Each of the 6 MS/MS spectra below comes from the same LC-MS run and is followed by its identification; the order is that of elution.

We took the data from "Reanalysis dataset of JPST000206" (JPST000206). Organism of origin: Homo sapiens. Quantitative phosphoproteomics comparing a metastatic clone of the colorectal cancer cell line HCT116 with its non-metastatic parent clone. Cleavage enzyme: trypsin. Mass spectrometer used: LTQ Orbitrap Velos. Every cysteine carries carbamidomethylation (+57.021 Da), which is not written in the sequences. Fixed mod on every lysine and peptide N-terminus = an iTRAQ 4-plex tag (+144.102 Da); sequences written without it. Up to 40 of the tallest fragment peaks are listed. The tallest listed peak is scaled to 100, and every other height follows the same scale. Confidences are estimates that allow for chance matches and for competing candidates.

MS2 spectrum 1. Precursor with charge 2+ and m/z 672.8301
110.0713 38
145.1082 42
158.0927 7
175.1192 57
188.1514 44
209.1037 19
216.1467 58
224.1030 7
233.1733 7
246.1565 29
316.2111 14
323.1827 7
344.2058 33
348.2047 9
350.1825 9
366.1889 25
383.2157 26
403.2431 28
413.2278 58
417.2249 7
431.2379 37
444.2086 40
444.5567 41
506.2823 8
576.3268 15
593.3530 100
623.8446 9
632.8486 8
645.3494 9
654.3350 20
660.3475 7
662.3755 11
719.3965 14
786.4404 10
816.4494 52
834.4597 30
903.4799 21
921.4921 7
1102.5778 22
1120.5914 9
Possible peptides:
1. AQSPGS[Phospho]PLHAR: almost certain, 98%
Mods: phosphorylation on S6 | Monoisotopic mass: 1343.6469 Da | Matched intensity: 77% | Bonds covered: 7 of 10 | From protein: Protein Shroom2 (SHROOM2, Q13796) | Species: Homo sapiens | Measured neutral mass: 1343.646 Da
Fragment ions:
110.07 → imm. H
145.11 → tag ion
158.09 → y1-17
175.12 → y1
188.15 → a1
209.10 → internal HA
216.15 → b1
246.16 → y2
316.21 → a2
344.21 → b2
348.20 → internal PLH
366.19 → y3-17
383.22 → y3
403.24 → a3
413.23 → b3-18
431.24 → b3
576.33 → y5-17
593.35 → y5
623.84 → precursor-98^2
654.34 → b6-98
662.38 → y6-98
719.40 → y7-98
816.45 → y8-98
903.48 → y9-98

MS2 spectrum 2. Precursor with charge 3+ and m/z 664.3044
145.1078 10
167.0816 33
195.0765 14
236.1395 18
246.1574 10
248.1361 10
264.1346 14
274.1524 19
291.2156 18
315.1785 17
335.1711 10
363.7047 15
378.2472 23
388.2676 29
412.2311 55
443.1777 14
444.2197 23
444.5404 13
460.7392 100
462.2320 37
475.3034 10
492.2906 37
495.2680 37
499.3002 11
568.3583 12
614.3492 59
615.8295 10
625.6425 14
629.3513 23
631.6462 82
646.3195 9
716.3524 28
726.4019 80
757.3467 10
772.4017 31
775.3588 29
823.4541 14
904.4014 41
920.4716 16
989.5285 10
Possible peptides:
1. ESTPSEEPS[Phospho]PPHNSK: almost certain, 99%
Mods: phosphorylation on S9 | Monoisotopic mass: 1989.8925 Da | Matched intensity: 61% | Bonds covered: 11 of 14 | From protein: Rho GTPase-activating protein 21 (ARHGAP21, Q5T5U3) | Species: Homo sapiens | Measured neutral mass: 1989.891 Da
Fragment ions:
145.11 → tag ion
246.16 → a1
274.15 → b1
291.22 → y1
315.18 → y4^2
363.70 → y5^2
378.25 → y2
412.23 → y6^2
443.18 → internal PSEE
444.22 → b3-18
462.23 → b3
492.29 → y3
495.27 → y8-98^2
629.35 → y4
631.65 → precursor-98^3
646.32 → b5
716.35 → y12-98^2
726.40 → y5
757.35 → b6-18
775.36 → b6
823.45 → y6
904.40 → b7
989.53 → y8-98

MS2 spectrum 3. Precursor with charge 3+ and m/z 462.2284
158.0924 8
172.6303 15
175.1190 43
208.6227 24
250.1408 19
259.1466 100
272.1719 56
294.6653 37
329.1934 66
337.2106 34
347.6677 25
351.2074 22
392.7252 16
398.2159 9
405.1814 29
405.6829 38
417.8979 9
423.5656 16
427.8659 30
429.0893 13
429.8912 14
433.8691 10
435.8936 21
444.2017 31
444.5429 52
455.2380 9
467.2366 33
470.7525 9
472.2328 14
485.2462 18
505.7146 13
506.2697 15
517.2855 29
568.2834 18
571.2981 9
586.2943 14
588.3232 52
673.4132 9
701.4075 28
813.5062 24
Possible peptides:
1. RTDALTSS[Phospho]PGR: almost certain, 98%
Mods: phosphorylation on S8 | Monoisotopic mass: 1383.6629 Da | Matched intensity: 47% | Bonds covered: 5 of 10 | From protein: DNA replication licensing factor MCM2 (MCM2, P49736) | Species: Homo sapiens | Measured neutral mass: 1383.663 Da
Fragment ions:
158.09 → y1-17
175.12 → y1
250.14 → b3-18^2
259.15 → b3^2
294.67 → b4^2
329.19 → y3
351.21 → b5^2
392.73 → b6-18^2
398.22 → y4-98
485.25 → y5-98
517.29 → b3
571.30 → b4-17
586.29 → y6-98
588.32 → b4
673.41 → a5
701.41 → b5

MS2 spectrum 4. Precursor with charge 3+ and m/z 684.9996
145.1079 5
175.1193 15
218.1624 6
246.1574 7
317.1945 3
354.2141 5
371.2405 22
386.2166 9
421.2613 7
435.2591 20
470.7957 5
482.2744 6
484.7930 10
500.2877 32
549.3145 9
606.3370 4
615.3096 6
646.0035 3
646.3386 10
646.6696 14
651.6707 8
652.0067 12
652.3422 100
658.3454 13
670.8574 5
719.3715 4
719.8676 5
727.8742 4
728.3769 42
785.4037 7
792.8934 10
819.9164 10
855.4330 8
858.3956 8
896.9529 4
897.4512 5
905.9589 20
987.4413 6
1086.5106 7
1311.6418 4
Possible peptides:
1. TAS[Phospho]NPKVENEDEPVR: almost certain, 99%
Mods: phosphorylation on S3 | Monoisotopic mass: 2051.9768 Da | Matched intensity: 78% | Bonds covered: 11 of 14 | From protein: Isoform 2 of Phosphatidylinositol 4-kinase beta (PI4KB, Q9UBF8-2) | Species: Homo sapiens | Measured neutral mass: 2051.977 Da
Fragment ions:
145.11 → tag ion
175.12 → y1
218.16 → a1
246.16 → b1
317.19 → b2
354.21 → y3-17
371.24 → y3
386.22 → b3-98
435.26 → b6-98^2
482.27 → y4-18
484.79 → b7-98^2
500.29 → y4
549.31 → b8-98^2
606.34 → b9-98^2
615.31 → y5
652.34 → precursor-98^3
670.86 → b10-98^2
719.37 → y11-18^2
719.87 → y11-18^2 isotope
728.38 → y11^2
785.40 → y12^2
792.89 → b12-98^2
819.92 → y13-98^2
855.43 → y14-98^2
858.40 → y7
987.44 → y8
1086.51 → y9

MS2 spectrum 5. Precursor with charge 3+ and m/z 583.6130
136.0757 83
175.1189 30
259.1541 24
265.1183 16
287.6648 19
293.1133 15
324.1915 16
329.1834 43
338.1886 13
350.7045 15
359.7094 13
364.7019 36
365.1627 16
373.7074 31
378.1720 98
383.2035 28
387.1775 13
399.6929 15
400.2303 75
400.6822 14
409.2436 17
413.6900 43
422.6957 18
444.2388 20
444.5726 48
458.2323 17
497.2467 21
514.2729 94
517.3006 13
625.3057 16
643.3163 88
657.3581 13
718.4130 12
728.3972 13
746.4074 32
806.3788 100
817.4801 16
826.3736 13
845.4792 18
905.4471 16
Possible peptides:
1. RFS[Phospho]GTAVYENPQR: almost certain, 98%
Mods: phosphorylation on S3 | Monoisotopic mass: 1747.8165 Da | Matched intensity: 77% | Bonds covered: 7 of 12 | From protein: Zinc finger protein 518A (ZNF518A, Q6AHZ1) | Species: Homo sapiens | Measured neutral mass: 1747.817 Da
Fragment ions:
136.08 → imm. Y
175.12 → y1
259.15 → b3-98^2
265.12 → internal YE-28
287.66 → b4-98^2
293.11 → internal YE
329.18 → internal GTAV
338.19 → b5-98^2
373.71 → b6-98^2
378.17 → b5-18^2
383.20 → y3-17
387.18 → b5^2
400.23 → y3
413.69 → b6-18^2
422.70 → b6^2
497.25 → y4-17
514.27 → y4
517.30 → b3-98
625.31 → y5-18
643.32 → y5
746.41 → b6-98
806.38 → y6
826.37 → b6-18
845.48 → b7-98
905.45 → y7

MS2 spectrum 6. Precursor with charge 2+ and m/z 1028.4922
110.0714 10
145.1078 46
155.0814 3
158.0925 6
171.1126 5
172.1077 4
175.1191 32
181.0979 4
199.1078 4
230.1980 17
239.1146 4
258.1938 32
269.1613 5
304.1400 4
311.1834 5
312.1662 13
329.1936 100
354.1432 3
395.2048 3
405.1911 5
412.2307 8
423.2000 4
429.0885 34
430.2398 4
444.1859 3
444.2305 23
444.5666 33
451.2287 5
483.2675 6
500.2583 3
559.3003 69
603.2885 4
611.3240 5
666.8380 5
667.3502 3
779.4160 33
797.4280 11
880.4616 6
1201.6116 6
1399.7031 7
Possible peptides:
1. IWDPTPSHTPAGAAT[Phospho]PGR: highly likely, 95%
Mods: phosphorylation on T15 | Monoisotopic mass: 2054.9697 Da | Matched intensity: 74% | Bonds covered: 4 of 17 | From protein: Splicing factor 3B subunit 1 (SF3B1, O75533) | Species: Homo sapiens | Measured neutral mass: 2054.970 Da
Fragment ions:
110.07 → imm. H
145.11 → tag ion
155.08 → internal PG
158.09 → y1-17
171.11 → internal PT-28
175.12 → y1
181.10 → internal PT-18
199.11 → internal PT
230.20 → a1
239.11 → internal HT
258.19 → b1
311.18 → y3-18
312.17 → y3-17
329.19 → y3
412.23 → y4-98
423.20 → internal TPSH
483.27 → y5-98
559.30 → b3
611.32 → y7-98
779.42 → y9-98
880.46 → y10-98
1201.61 → y13-98
1399.70 → y15-98